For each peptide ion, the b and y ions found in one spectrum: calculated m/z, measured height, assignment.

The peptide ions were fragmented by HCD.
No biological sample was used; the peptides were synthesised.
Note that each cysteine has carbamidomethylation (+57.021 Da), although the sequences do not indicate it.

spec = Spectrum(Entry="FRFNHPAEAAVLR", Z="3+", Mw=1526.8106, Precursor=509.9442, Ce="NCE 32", productMz=np.array([175.119, 288.203, 304.177, 351.677, 365.216, 387.271, 400.204, 413.743, 435.722, 451.245, 458.309, 482.272, 500.243, 529.346, 535.762, 565.288, 571.281, 612.828, 620.815, 658.388, 702.347, 729.425, 826.478, 870.437, 999.480, 1141.554]), h=np.array([14, 4, 3, 23, 1, 6, 8, 60, 15, 1, 20, 1, 14, 45, 11, 30, 10, 2, 2, 79, 100, 66, 36, 1, 1, 1]), ion=["y1", "y2", "b2", "b5++", "y7++", "y3", "b6++", "y8++", "b7++", "b3", "y4", "y9++", "b8++", "y5", "b9++", "b4", "b10++", "y11++", "b11++", "y6", "b5", "y7", "y8", "b7", "b8", "b10"])

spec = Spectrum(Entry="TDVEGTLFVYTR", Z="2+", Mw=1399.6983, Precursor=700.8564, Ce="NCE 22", productMz=np.array([217.082, 276.167, 316.150, 439.230, 445.193, 502.214, 538.298, 543.285, 592.819, 603.262, 685.367, 716.346, 798.451, 863.415, 899.499, 956.520, 962.483, 1085.563, 1125.546, 1184.631]), h=np.array([37, 15, 51, 42, 42, 8, 31, 5, 34, 14, 81, 20, 40, 13, 25, 100, 15, 70, 4, 17]), ion=["b2", "y2", "b3", "y3", "b4", "b5", "y4", "y9++", "y10++", "b6", "y5", "b7", "y6", "b8", "y7", "y8", "b9", "y9", "b10", "y10"])

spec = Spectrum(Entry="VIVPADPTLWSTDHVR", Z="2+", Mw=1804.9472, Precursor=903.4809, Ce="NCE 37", productMz=np.array([175.119, 213.160, 274.187, 312.228, 411.246, 526.273, 606.312, 627.321, 714.353, 747.870, 900.432, 1013.516, 1114.564, 1211.617, 1326.644, 1397.681, 1494.734, 1593.802]), h=np.array([15, 70, 5, 5, 54, 3, 6, 3, 26, 3, 41, 15, 7, 100, 8, 3, 24, 3]), ion=["y1", "b2", "y2", "b3", "y3", "y4", "y10++", "y5", "y6", "y13++", "y7", "y8", "y9", "y10", "y11", "y12", "y13", "y14"])

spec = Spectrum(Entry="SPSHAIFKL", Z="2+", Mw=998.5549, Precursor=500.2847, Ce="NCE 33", productMz=np.array([132.102, 185.092, 240.614, 260.197, 272.124, 364.726, 370.690, 407.265, 408.242, 409.183, 434.737, 456.769, 480.220, 520.349, 591.386, 593.304, 728.445, 740.373, 815.477, 868.468, 912.530]), h=np.array([28, 36, 1, 62, 8, 15, 1, 25, 12, 11, 8, 30, 100, 10, 19, 100, 14, 51, 20, 3, 2]), ion=["y1", "b2", "b5++", "y2", "b3", "y6++", "b7++", "y3", "y7++", "b4", "b8++", "y8++", "b5", "y4", "y5", "b6", "y6", "b7", "y7", "b8", "y8"])

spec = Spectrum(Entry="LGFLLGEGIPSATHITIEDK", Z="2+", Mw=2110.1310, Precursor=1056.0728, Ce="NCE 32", productMz=np.array([147.113, 171.113, 262.140, 318.181, 391.182, 431.265, 504.266, 544.349, 601.371, 605.314, 606.317, 691.370, 718.398, 730.413, 787.435, 804.443, 855.457, 900.519, 956.505, 1027.542, 1114.574, 1211.627, 1324.711, 1381.732, 1393.747, 1506.832, 1510.775, 1567.796, 1680.880]), h=np.array([5, 4, 7, 57, 7, 27, 5, 6, 3, 17, 7, 2, 8, 2, 11, 2, 9, 4, 7, 3, 3, 100, 3, 18, 2, 2, 6, 27, 10]), ion=["y1", "b2", "y2", "b3", "y3", "b4", "y4", "b5", "b6", "y5", "y11++", "y13++", "y6", "b7", "b8", "b16++", "y7", "b9", "y8", "y9", "y10", "y11", "y12", "y13", "b14", "b15", "y14", "y15", "y16"])

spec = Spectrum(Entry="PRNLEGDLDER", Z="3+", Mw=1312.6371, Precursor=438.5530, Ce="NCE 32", productMz=np.array([127.584, 175.119, 184.606, 241.148, 254.161, 266.640, 304.162, 305.669, 324.153, 334.180, 368.204, 391.693, 419.188, 481.288, 505.749, 532.273, 608.799, 610.331, 647.299, 667.352, 704.321, 782.379, 833.364]), h=np.array([1, 22, 6, 11, 12, 5, 100, 16, 1, 3, 48, 10, 52, 40, 1, 35, 3, 15, 13, 8, 52, 27, 6]), ion=["b2++", "y1", "b3++", "b4++", "b2", "y4++", "y2", "b5++", "y5++", "b6++", "b3", "b7++", "y3", "b4", "b9++", "y4", "y10++", "b5", "y5", "b6", "y6", "b7", "y7"])

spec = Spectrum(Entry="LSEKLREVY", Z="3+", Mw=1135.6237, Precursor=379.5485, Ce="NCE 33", productMz=np.array([182.081, 201.123, 281.150, 340.192, 364.227, 404.240, 428.748, 458.261, 468.761, 512.277, 566.293, 571.345, 679.377, 727.446, 807.472, 856.489, 936.515]), h=np.array([74, 11, 5, 1, 17, 33, 10, 24, 4, 26, 40, 1, 100, 8, 79, 3, 5]), ion=["y1", "b2", "y2", "y5++", "b6++", "y6++", "b7++", "b4", "y7++", "y8++", "y4", "b5", "y5", "b6", "y6", "b7", "y7"])

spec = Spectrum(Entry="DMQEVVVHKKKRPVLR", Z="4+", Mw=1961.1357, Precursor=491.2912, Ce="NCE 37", productMz=np.array([175.119, 247.075, 288.203, 384.764, 387.928, 420.951, 448.811, 453.974, 484.324, 486.996, 512.859, 581.388, 630.922, 680.457, 729.991, 794.512]), h=np.array([100, 8, 5, 8, 33, 18, 23, 22, 12, 13, 47, 87, 85, 61, 24, 8]), ion=["y1", "b2", "y2", "y6++", "y9+++", "y10+++", "y7++", "y11+++", "y4", "y12+++", "y8++", "y9++", "y10++", "y11++", "y12++", "y13++"])

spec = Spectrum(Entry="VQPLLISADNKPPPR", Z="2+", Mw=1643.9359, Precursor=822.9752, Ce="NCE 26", productMz=np.array([175.119, 228.134, 438.271, 466.277, 551.355, 604.343, 664.439, 708.415, 709.412, 773.441, 823.442, 894.479, 981.511, 1094.595, 1207.679, 1320.763, 1417.816]), h=np.array([1, 4, 1, 6, 2, 1, 1, 2, 31, 1, 100, 1, 5, 4, 1, 1, 5]), ion=["y1", "b2", "b4", "y4", "b5", "y11++", "b6", "y6", "y13++", "y14++", "y7", "y8", "y9", "y10", "y11", "y12", "y13"])

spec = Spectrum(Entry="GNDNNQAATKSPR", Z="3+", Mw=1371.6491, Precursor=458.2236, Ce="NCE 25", productMz=np.array([172.072, 175.119, 244.153, 272.172, 287.099, 294.677, 330.195, 359.204, 365.714, 429.743, 486.765, 543.786, 588.346, 601.300, 659.383, 730.421]), h=np.array([23, 10, 1, 5, 5, 9, 15, 15, 18, 15, 42, 42, 4, 100, 6, 5]), ion=["b2", "y1", "y4++", "y2", "b3", "y5++", "y6++", "y3", "y7++", "y8++", "y9++", "y10++", "y5", "y11++", "y6", "y7"])

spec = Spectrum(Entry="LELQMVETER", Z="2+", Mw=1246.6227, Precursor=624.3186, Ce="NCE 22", productMz=np.array([175.119, 243.134, 304.162, 317.164, 356.218, 405.209, 446.713, 484.277, 503.255, 534.252, 567.777, 615.317, 633.320, 714.385, 764.361, 843.428, 892.419, 944.476, 1005.503, 1134.546]), h=np.array([9, 100, 5, 1, 27, 14, 8, 21, 75, 41, 6, 36, 54, 12, 82, 4, 52, 1, 61, 7]), ion=["y1", "b2", "y2", "y5++", "b3", "y3", "y7++", "b4", "y8++", "y4", "y9++", "b5", "y5", "b6", "y6", "b7", "y7", "b8", "y8", "y9"])